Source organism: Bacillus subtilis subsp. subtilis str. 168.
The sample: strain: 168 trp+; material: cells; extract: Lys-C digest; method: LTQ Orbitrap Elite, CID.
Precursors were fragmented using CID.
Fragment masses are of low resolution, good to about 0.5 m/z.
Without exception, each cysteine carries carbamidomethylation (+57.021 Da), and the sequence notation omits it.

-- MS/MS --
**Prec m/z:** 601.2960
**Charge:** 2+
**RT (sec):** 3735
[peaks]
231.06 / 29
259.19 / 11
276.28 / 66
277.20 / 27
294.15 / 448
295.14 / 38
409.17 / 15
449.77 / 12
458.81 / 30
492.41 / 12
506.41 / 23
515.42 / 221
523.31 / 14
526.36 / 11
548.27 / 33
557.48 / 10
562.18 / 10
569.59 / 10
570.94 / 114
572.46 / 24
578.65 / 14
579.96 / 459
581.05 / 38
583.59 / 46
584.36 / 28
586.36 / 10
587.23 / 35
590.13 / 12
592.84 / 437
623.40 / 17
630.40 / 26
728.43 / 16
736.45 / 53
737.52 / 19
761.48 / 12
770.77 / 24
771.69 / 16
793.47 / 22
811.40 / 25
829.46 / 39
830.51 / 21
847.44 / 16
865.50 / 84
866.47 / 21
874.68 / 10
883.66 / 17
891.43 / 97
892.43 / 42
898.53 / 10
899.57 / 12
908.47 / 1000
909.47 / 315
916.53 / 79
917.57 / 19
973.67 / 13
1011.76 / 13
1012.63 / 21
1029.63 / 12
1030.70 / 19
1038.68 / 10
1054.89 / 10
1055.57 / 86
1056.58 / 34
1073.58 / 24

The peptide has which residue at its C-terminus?
Lysine, symbol K.

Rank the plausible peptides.
[+43.0058]-EISTRYDFK
Confidence: fairly high, 90%

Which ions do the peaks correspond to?
y(2) 294.15
y(4) 572.46
y(6) 829.46
y(7) 916.53
y(7)^2 458.81
y(8)^2 515.42
b(5) 630.40
b(6) 793.47
b(7) 908.47
b(8) 1055.57
y(2)-H2O 276.28
y(6)-H2O 811.40
y(8)-NH3 1012.63
b(7)-NH3 891.43
y(6) 13C 830.51
b(7)-NH3 13C 892.43
b(7) 13C 909.47
y(7) 13C 917.57
b(8) 13C 1056.58

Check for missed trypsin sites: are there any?
Count: 1. Location: after R5.